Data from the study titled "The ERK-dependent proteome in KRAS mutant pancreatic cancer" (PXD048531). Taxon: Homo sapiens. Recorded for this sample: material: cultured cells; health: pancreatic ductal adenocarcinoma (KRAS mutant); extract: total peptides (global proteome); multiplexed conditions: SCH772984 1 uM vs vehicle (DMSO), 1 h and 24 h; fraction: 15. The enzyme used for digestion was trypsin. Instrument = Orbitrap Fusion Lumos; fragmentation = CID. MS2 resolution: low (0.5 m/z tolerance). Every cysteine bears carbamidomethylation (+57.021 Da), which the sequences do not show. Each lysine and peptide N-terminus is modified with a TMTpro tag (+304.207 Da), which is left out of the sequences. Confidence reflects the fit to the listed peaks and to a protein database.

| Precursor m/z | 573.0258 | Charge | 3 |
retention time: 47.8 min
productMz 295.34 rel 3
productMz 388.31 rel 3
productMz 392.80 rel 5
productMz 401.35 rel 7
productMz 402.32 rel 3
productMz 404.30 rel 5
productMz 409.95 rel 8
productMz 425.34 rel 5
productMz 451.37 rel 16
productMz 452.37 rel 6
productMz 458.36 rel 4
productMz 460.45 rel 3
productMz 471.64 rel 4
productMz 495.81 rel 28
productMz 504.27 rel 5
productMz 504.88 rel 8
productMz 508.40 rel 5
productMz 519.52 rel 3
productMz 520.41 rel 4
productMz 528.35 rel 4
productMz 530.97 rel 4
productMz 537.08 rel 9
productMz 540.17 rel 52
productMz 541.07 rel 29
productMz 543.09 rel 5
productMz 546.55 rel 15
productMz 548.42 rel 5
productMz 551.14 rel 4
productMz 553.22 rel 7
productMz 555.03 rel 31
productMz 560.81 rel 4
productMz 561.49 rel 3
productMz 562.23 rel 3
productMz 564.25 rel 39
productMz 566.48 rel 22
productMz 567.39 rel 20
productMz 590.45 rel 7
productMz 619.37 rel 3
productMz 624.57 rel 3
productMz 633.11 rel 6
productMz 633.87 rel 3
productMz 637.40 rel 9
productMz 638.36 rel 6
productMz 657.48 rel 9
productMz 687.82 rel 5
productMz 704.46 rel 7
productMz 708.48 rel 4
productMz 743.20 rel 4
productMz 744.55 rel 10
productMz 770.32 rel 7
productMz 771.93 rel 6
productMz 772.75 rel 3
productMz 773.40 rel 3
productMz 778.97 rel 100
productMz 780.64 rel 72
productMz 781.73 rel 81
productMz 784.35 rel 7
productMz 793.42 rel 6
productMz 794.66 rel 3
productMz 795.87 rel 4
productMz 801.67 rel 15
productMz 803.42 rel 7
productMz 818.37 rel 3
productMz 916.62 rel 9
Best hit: VGENVLPPKR
Confidence: 0.90
Alternative assignments: n/a
Modifications: only the fixed ones | Elemental formula: C65[13C]14H135N17[15N]4O20 | Mass error: +0.7 ppm | Organism: Homo sapiens | Stretches of unproven order: G2-E3, N4-L6, P7-R10
Peaks accounted for: 404.30 [b1] | 564.25 [y7++] | 657.48 [y9++] | 801.67 [y4] | 916.62 [b6]